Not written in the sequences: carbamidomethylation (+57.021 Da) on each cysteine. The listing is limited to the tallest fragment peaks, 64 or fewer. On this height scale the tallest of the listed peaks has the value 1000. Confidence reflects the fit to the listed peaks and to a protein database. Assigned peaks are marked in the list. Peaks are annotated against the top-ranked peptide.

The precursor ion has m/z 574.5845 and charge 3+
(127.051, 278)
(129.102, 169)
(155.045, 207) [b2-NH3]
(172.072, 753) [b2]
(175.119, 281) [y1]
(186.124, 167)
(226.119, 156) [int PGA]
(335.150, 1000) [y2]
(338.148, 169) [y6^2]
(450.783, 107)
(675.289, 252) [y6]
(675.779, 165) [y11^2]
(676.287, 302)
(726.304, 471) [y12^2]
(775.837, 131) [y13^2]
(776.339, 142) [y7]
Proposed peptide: GNVTCERETPGADCR
Certainty: confident
Modifications: only the fixed ones; Share of listed intensity explained: 78%; Bond coverage: 7 of 14; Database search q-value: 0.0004; Protein: Fascin (FSCN1, A0A3Q2LLZ6); Cleavage: one end was not made by the enzyme; Residues whose order the peaks leave open: G1-N2, C5-E8, P10-D13

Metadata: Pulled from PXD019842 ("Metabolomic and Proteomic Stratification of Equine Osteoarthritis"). The sample comes from Equus caballus. Sample conditions: material: synovial fluid; extract: ProteoMiner depleted. Enzyme: trypsin. The measurements were made on Q Exactive.